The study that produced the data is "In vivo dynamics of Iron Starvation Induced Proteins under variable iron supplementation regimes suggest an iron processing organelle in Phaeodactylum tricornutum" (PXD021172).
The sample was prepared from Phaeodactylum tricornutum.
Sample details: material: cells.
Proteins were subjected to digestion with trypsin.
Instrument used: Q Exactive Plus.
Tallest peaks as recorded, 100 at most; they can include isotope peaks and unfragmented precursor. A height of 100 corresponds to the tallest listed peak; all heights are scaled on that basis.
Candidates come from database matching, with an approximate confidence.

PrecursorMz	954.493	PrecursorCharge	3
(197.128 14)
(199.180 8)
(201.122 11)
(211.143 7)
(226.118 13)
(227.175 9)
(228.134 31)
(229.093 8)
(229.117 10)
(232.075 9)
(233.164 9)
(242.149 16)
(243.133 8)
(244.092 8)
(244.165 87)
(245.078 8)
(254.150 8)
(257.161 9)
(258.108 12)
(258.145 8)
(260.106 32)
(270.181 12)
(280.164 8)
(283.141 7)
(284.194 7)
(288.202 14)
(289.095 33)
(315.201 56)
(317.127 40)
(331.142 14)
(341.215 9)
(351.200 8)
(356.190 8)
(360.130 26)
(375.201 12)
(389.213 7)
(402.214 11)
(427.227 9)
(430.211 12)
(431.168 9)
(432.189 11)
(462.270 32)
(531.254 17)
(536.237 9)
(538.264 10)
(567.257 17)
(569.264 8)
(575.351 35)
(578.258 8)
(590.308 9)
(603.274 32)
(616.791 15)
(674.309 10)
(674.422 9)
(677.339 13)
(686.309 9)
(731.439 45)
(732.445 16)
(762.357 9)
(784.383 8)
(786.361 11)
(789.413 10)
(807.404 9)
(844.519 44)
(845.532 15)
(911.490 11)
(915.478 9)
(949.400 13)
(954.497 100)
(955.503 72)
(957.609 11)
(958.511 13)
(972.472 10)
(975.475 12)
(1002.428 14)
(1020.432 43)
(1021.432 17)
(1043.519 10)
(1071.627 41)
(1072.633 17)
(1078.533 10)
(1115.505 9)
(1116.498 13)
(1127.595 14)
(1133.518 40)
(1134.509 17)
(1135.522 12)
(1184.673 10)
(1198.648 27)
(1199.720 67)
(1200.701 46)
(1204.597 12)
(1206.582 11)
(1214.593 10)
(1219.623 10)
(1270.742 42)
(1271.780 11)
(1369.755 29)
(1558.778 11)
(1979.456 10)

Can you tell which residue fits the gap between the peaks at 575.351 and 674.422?
The gap is 99.071, which matches valine (V), residue mass 99.068.

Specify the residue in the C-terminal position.
Lysine, symbol K.

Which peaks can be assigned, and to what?
199.180 = int. LI-CO; 227.175 = int. LI; 228.134 = int. NL; 232.075 = int. AC[+57.0215]; 244.165 = y2; 245.078 = int. ED; 260.106 = b2; 270.181 = int. IGV; 284.194 = int. ALV; 289.095 = int. C[+57.0215]Q; 315.201 = y3; 317.127 = b3; 331.142 = int. C[+57.0215]GI; 341.215 = int. NLI; 356.190 = int. GANL; 360.130 = int. AC[+57.0215]Q; 402.214 = a4; 430.211 = b4; 431.168 = int. AC[+57.0215]QA; 432.189 = int. C[+57.0215]GIT; 462.270 = y4; 531.254 = b5; 575.351 = y5; 674.422 = y6; 731.439 = y7; 732.445 = y7 isotope; 844.519 = y8; 949.400 = b9; 957.609 = y9; 1002.428 = b10-H2O; 1020.432 = b10; 1021.432 = b10 isotope; 1115.505 = b11-H2O; 1133.518 = b11; 1199.720 = y12; 1214.593 = b12-H2O; 1270.742 = y13

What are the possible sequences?
VC[+57.0215]GITSSEDALVAC[+57.0215]QAGANLIGVIFAPK, 99%